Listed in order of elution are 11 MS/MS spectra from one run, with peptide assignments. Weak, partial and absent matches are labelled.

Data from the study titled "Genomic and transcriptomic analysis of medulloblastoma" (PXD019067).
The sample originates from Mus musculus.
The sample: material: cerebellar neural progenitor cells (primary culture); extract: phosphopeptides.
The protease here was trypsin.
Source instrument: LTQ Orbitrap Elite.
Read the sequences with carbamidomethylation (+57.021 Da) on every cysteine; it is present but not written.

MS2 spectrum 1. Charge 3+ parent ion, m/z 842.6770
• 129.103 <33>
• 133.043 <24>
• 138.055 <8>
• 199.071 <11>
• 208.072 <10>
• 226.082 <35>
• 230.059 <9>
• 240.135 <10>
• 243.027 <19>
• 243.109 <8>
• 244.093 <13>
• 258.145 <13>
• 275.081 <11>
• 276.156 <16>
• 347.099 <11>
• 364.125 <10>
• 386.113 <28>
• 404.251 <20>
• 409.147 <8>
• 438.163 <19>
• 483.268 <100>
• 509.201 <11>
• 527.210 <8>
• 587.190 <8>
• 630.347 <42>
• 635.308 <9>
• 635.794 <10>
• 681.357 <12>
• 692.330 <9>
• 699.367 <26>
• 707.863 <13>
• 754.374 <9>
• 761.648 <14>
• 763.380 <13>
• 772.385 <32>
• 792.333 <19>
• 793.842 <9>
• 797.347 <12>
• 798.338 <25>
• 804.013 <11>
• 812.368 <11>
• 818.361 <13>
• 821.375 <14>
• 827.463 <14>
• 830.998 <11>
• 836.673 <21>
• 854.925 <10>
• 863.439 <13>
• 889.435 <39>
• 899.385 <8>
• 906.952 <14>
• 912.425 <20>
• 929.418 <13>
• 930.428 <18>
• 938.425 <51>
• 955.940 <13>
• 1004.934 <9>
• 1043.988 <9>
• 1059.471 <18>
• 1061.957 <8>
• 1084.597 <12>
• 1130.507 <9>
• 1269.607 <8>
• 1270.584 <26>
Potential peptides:
* ENCNSS[Phospho]IEENSGTVKS[Phospho]PEKEK (0.85)
* ENCNS[Phospho]SIEENSGTVKS[Phospho]PEKEK (0.10)
Explained peaks, taking the likeliest candidate:
| m/z | ion |
|---|---|
| 129.103 | y1-H2O |
| 133.043 | C(cam) immonium |
| 226.082 | b2-H2O |
| 244.093 | b2 |
| 258.145 | y2-H2O |
| 276.156 | y2 |
| 386.113 | b3-H2O |
| 404.251 | y3 |
| 587.190 | b5-H2O |
| 630.347 | y5 |
| 635.308 | y11^2 |
| 692.330 | y12^2 |
| 699.367 | y6-H3PO4 |
| 707.863 | y13-H3PO4^2 |
| 761.648 | y19^3 |
| 772.385 | y14-H3PO4^2 |
| 797.347 | y6 |
| 812.368 | y14-H2O^2 |
| 821.375 | y14^2 |
| 827.463 | y7-H3PO4 |
| 836.673 | precursor-H2O^3 |
| 912.425 | y16-H3PO4^2 |
| 955.940 | y17-H3PO4^2 |
| 1004.934 | y17^2 |
| 1061.957 | y18^2 |
| 1084.597 | y10-H3PO4 |
| 1269.607 | y11 |

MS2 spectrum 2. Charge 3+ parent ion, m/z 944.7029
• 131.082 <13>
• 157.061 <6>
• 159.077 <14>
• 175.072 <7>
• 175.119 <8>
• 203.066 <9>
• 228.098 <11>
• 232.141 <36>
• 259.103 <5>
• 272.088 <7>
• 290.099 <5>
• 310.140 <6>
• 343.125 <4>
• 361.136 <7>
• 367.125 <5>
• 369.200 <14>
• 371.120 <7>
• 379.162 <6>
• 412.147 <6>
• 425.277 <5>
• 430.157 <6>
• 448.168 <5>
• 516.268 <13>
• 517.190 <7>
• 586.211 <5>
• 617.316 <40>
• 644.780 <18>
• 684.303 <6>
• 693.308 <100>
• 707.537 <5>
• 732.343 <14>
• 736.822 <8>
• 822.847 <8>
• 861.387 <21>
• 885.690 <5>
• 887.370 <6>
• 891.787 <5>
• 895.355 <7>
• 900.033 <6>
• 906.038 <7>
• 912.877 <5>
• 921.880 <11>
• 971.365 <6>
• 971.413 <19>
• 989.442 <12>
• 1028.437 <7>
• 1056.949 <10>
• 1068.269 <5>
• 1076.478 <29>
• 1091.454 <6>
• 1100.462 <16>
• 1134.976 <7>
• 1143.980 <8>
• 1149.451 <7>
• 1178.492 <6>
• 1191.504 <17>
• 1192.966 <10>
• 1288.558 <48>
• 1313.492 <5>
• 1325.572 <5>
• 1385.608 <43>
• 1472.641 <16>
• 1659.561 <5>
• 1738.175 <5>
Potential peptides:
* GTSDSSSGNVS[Phospho]EGDSPPDSQEDTFHGR (0.99)
Explained peaks:
| m/z | ion |
|---|---|
| 131.082 | a2 |
| 157.061 | int. SS-H2O |
| 159.077 | b2 |
| 175.072 | int. SS |
| 175.119 | y1 |
| 203.066 | int. SD |
| 228.098 | b3-H2O |
| 232.141 | y2 |
| 259.103 | int. SGN |
| 272.088 | int. SDS-H2O |
| 290.099 | int. SDS |
| 310.140 | int. PPD |
| 343.125 | b4-H2O |
| 361.136 | b4 |
| 369.200 | y3 |
| 430.157 | b5-H2O |
| 448.168 | b5 |
| 516.268 | y4 |
| 517.190 | b6-H2O |
| 617.316 | y5 |
| 644.780 | y11^2 |
| 684.303 | y12-H2O^2 |
| 693.308 | y12^2 |
| 732.343 | y6 |
| 736.822 | y13^2 |
| 822.847 | y15^2 |
| 861.387 | y7 |
| 887.370 | y16^2 |
| 921.880 | y17-H3PO4^2 |
| 971.413 | y18-H3PO4^2 |
| 989.442 | y8 |
| 1028.437 | y19-H3PO4^2 |
| 1056.949 | y20-H3PO4^2 |
| 1076.478 | y9 |
| 1100.462 | y21-H3PO4^2 |
| 1143.980 | y22-H3PO4^2 |
| 1149.451 | y21^2 |
| 1191.504 | y10 |
| 1192.966 | y22^2 |
| 1288.558 | y11 |
| 1385.608 | y12 |
| 1472.641 | y13 |

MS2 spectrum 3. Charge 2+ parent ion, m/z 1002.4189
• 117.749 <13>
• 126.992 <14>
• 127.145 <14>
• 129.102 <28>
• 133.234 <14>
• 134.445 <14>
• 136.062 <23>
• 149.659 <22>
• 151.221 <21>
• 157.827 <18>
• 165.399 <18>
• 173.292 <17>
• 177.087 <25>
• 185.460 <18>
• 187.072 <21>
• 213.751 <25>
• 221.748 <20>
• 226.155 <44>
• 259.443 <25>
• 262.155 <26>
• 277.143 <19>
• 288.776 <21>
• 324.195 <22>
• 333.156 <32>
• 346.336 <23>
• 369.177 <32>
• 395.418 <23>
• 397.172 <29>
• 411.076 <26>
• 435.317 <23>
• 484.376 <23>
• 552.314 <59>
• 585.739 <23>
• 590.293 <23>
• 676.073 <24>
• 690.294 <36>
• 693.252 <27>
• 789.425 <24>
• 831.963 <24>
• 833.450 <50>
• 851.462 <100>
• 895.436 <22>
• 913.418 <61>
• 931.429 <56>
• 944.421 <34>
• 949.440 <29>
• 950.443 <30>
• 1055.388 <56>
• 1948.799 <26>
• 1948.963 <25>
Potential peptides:
* KPASVS[Phospho]PTTPTS[Phospho]PTEGEAS (0.70)
* KPAS[Phospho]VSPTTPTS[Phospho]PTEGEAS (0.15)
Explained peaks, taking the likeliest candidate:
| m/z | ion |
|---|---|
| 177.087 | y2 |
| 226.155 | b2 |
| 552.314 | b6-H3PO4 |
| 690.294 | y7 |
| 693.252 | int. PTS[Phospho]PTE |
| 851.462 | b9-H3PO4 |
| 931.429 | b9-H2O |
| 949.440 | b9 |
| 950.443 | b9+i |
| 1055.388 | y10 |

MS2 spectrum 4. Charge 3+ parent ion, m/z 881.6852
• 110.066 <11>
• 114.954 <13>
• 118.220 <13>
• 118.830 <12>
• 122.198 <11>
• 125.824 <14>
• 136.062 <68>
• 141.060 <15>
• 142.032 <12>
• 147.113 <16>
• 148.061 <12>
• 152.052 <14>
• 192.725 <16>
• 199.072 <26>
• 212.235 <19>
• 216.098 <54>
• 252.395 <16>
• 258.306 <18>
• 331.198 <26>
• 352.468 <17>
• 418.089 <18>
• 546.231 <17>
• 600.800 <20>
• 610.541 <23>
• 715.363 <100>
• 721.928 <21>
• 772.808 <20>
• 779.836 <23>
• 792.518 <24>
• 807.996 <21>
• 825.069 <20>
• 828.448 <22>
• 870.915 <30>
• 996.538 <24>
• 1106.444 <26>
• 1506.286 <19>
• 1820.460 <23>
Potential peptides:
* SQTDPCS[Phospho]PTHDSSS[Phospho]PALPTGESPK (0.35)
* SQTDPCSPTHDSS[Phospho]S[Phospho]PALPTGESPK (0.10)
* SQTDPCSPTHDS[Phospho]SS[Phospho]PALPTGESPK (0.10)
* SQTDPCS[Phospho]PTHDSS[Phospho]SPALPTGESPK (0.10)
Explained peaks, taking the likeliest candidate:
| m/z | ion |
|---|---|
| 147.113 | y1 |
| 199.072 | b2-NH3 |
| 216.098 | b2 |
| 331.198 | y3 |
| 715.363 | y7 |
| 828.448 | y8 |
| 996.538 | y10 |
| 1106.444 | y20^2 |

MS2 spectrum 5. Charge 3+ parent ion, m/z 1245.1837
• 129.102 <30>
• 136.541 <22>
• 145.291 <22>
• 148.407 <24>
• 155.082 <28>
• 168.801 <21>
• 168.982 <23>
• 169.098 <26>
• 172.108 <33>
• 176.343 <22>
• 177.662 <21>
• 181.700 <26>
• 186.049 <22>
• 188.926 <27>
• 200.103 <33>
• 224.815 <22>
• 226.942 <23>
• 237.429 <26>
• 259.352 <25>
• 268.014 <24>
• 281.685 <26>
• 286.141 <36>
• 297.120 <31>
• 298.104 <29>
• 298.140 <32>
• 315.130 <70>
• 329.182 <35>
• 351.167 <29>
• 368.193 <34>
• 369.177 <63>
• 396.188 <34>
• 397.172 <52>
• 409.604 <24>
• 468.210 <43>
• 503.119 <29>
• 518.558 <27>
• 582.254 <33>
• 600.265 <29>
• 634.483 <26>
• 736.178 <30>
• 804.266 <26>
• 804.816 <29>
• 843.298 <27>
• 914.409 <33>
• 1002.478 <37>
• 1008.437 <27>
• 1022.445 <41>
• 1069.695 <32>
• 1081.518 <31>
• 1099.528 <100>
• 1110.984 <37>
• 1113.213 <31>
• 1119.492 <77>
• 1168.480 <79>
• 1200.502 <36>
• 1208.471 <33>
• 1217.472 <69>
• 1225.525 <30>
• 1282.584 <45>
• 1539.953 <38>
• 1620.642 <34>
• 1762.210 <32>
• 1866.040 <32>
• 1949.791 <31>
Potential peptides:
* QADVADQQTTELPAENGETENQS[Phospho]PAS[Phospho]EEEKEAK (0.55)
Explained peaks:
| m/z | ion |
|---|---|
| 129.102 | y1-H2O |
| 172.108 | a2 |
| 200.103 | b2 |
| 286.141 | int. ADV |
| 297.120 | b3-H2O |
| 298.104 | b3-NH3 |
| 298.140 | int. PAE |
| 315.130 | b3 |
| 329.182 | y3-H2O |
| 396.188 | b4-H2O |
| 397.172 | b4-NH3 |
| 468.210 | b5-NH3 |
| 582.254 | b6-H2O |
| 600.265 | b6 |
| 1002.478 | y9-H3PO4 |
| 1099.528 | y10-H3PO4 |
| 1168.480 | y21-H3PO4^2 |
| 1208.471 | y21-H2O^2 |
| 1217.472 | y21^2 |
| 1282.584 | b12-H2O |

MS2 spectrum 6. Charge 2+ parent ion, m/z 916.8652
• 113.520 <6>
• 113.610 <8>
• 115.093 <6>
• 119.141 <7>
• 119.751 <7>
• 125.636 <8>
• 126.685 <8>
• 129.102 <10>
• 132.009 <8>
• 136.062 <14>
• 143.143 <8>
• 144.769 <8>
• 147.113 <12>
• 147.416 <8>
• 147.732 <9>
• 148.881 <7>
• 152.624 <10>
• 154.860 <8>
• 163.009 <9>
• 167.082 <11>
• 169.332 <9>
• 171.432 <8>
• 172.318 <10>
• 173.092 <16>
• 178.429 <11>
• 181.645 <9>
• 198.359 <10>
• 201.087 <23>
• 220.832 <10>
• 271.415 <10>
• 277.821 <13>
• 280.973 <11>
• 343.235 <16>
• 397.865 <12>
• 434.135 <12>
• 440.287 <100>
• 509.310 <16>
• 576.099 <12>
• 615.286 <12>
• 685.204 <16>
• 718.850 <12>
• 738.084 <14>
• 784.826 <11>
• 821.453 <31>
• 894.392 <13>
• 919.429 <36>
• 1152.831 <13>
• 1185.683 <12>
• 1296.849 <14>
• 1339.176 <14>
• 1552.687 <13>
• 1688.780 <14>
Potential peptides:
* AELGM[Oxidation]NDS[Phospho]PSQS[Phospho]PPVK (0.90)
Explained peaks:
| m/z | ion |
|---|---|
| 129.102 | y1-H2O |
| 147.113 | y1 |
| 173.092 | a2 |
| 201.087 | b2 |
| 343.235 | y3 |
| 434.135 | int. GM[Oxidation]ND |
| 440.287 | y4 |
| 509.310 | y5-H3PO4 |
| 821.453 | y8-H3PO4 |
| 919.429 | y8 |

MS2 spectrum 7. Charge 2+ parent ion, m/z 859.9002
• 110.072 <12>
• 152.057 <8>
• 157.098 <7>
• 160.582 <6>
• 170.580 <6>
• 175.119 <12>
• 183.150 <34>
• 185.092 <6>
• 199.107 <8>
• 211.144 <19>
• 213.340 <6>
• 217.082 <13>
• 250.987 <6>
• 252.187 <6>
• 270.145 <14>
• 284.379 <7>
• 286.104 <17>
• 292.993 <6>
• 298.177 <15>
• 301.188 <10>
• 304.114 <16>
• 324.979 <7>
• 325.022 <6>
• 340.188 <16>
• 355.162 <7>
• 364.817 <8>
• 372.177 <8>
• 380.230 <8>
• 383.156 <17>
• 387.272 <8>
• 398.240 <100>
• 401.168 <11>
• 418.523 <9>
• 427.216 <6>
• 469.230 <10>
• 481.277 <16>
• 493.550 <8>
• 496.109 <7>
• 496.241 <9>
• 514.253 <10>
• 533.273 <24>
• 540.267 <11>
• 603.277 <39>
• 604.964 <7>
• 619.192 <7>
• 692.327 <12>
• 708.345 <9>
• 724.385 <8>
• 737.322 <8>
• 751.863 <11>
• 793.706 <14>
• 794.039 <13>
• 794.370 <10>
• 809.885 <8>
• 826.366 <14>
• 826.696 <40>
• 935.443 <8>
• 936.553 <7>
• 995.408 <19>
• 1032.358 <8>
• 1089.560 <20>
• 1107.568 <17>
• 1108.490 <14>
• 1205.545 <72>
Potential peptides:
* TDSPLPLEEAST[Phospho]PPGK (0.95)
Explained peaks:
| m/z | ion |
|---|---|
| 157.098 | int. SP-CO |
| 183.150 | int. PL-CO |
| 185.092 | int. SP |
| 211.144 | int. PL |
| 217.082 | b2 |
| 286.104 | b3-H2O |
| 298.177 | int. SPL |
| 301.188 | y3 |
| 304.114 | b3 |
| 340.188 | int. PLE |
| 372.177 | int. LEE |
| 380.230 | y4-H2O |
| 383.156 | b4-H2O |
| 398.240 | y4 |
| 401.168 | b4 |
| 469.230 | int. PLEE |
| 481.277 | y5-H3PO4 |
| 496.241 | b5-H2O |
| 514.253 | b5 |
| 540.267 | int. PLEEA |
| 603.277 | y11^2 |
| 708.345 | y13^2 |
| 724.385 | b7 |
| 737.322 | y7 |
| 751.863 | y14^2 |
| 995.408 | y9 |
| 1107.568 | y11-H3PO4 |
| 1108.490 | y10 |
| 1205.545 | y11 |

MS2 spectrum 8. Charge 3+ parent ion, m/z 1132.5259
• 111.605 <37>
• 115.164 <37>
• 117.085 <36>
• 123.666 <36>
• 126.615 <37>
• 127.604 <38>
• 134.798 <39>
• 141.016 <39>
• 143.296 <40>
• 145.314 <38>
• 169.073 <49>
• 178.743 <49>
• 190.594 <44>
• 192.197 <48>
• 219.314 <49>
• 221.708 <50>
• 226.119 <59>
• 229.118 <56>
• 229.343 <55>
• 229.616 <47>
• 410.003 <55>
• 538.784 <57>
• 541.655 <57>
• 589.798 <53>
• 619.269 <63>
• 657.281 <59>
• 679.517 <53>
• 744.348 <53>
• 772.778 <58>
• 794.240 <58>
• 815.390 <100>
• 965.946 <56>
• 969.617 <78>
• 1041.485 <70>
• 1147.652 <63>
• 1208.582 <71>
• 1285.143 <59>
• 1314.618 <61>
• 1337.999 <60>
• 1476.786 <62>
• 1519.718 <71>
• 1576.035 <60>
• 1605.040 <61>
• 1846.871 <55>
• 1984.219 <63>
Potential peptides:
* VEEAS[Phospho]PPAVQQPTDPASPTVATTPEPVGGDAGDK (0.30)
* VEEASPPAVQQPTDPAS[Phospho]PTVATTPEPVGGDAGDK (0.20)
Explained peaks, taking the likeliest candidate:
| m/z | ion |
|---|---|
| 229.118 | b2 |
| 619.269 | y7 |
| 815.390 | y9 |
| 1041.485 | y11 |
| 1314.618 | y14 |
| 1519.718 | y31^2 |

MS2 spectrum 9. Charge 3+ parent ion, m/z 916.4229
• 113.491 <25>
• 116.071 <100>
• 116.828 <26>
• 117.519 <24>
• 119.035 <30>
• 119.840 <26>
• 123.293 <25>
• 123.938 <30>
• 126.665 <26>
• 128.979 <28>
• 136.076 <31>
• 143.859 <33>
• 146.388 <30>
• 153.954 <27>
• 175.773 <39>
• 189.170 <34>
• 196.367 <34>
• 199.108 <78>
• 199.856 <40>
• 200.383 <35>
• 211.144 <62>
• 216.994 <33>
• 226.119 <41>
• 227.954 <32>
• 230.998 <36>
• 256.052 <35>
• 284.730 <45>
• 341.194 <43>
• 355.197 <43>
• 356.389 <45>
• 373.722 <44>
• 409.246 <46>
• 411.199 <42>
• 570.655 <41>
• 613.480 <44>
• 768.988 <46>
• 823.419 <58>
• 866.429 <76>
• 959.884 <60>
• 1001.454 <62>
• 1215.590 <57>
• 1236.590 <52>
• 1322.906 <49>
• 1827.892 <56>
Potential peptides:
* LPPTEGEVYQTPGAGQGTPESSGPLT[Phospho]P (0.45)
* LPPTEGEVYQTPGAGQGTPESS[Phospho]GPLTP (0.25)
* LPPTEGEVYQTPGAGQGTPES[Phospho]SGPLTP (0.15)
Explained peaks, taking the likeliest candidate:
| m/z | ion |
|---|---|
| 116.071 | y1 |
| 136.076 | Y immonium |
| 199.108 | y2-H3PO4 |
| 211.144 | b2 |
| 226.119 | int. PGA |
| 355.197 | int. SGPL |
| 409.246 | b4 |
| 411.199 | int. PGAGQ |
| 823.419 | b8 |
| 866.429 | y9-H3PO4 |
| 1215.590 | b11 |

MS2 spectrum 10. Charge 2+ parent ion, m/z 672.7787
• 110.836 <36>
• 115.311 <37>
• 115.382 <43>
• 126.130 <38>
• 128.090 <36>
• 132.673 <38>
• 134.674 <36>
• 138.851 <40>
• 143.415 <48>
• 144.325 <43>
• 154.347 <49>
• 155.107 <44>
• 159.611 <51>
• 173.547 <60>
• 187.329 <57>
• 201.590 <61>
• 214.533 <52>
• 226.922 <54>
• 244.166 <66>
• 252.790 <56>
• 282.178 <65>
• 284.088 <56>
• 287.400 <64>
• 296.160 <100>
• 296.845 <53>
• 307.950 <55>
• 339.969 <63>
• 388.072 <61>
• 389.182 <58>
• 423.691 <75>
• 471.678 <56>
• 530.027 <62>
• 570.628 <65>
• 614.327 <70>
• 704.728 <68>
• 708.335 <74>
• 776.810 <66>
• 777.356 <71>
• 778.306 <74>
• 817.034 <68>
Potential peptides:
* [Gln->pyro-Glu]-QIASSS[Phospho]PSLS[Phospho]PK (0.80)
Explained peaks:
| m/z | ion |
|---|---|
| 244.166 | y2 |
| 296.160 | b3 |
| 389.182 | y7-H3PO4^2 |
| 708.335 | y6 |
| 777.356 | y7-H3PO4 |

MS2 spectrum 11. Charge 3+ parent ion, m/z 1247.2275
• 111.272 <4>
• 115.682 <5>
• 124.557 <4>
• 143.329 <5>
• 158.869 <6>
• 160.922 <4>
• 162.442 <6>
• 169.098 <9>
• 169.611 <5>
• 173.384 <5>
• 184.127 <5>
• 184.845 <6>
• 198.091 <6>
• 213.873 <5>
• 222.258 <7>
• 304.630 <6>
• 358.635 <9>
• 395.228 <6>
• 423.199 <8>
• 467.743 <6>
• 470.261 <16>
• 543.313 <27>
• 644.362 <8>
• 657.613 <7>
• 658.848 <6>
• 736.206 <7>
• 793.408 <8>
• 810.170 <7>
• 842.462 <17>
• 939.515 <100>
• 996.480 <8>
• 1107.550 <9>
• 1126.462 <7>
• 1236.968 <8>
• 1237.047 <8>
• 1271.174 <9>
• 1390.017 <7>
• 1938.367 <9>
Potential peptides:
* GHDLS[Phospho]PLASDILTNTSGSM[Oxidation]DEGDDYLPPTTPAVEK (0.30)
* GHDLSPLAS[Phospho]DILTNTSGSM[Oxidation]DEGDDYLPPTTPAVEK (0.05)
* GHDLSPLASDILTNTS[Phospho]GSM[Oxidation]DEGDDYLPPTTPAVEK (0.05)
* GHDLSPLASDILTNTSGS[Phospho]M[Oxidation]DEGDDYLPPTTPAVEK (0.05)
Explained peaks, taking the likeliest candidate:
| m/z | ion |
|---|---|
| 169.098 | int. PA |
| 423.199 | b4 |
| 470.261 | y9^2 |
| 543.313 | y5 |
| 644.362 | y6 |
| 842.462 | y8 |
| 939.515 | y9 |